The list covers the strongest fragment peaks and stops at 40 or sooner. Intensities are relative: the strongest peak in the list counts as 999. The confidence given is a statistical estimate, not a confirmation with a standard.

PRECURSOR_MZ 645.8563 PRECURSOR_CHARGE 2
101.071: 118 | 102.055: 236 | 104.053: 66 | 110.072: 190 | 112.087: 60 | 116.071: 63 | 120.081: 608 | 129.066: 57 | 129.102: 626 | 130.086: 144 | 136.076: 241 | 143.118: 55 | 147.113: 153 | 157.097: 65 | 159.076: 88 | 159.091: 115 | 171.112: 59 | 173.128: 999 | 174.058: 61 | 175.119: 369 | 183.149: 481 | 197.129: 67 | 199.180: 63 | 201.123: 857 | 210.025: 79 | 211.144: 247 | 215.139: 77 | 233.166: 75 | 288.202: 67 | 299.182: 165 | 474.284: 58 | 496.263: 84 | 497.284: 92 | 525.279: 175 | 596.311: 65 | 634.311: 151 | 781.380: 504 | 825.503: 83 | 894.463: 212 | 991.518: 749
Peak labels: 175.119: y1, 288.202: y2, 474.284: y3, 634.311: y4, 781.380: y5, 894.463: y6, 991.518: y7, 496.263: y7++, 201.123: b2, 173.128: a2, 183.149: internal-PL-CO, 197.129: internal-VP, 211.144: internal-PL, 112.087: immonium R-NH3, 120.081: immonium F, 159.091: immonium W
Putative IDs:
* SLVPLFC[+57.0215]WLR	99%
Molecular formula: C62H95N15O13S
Theoretical neutral mass: 1289.6954 Da
Matched intensity: 65%
Backbone bonds with an ion: 8 of 9
Protein: S-adenosylmethionine-dependent nucleotide dehydratase RSAD2 (RSAD2, Q8WXG1)
Residues: 27-36
Protein's organism: Homo sapiens
Order taken from the database: S1-L2

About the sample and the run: The specimen is from Homo sapiens. Recorded for this sample: material: peripheral blood mononuclear cells; treatment: inflammatory stimulation; extract: nuclear proteins; method: Q Exactive LC-MS/MS. Proteins were cut into peptides with trypsin. Fragmentation | HCD.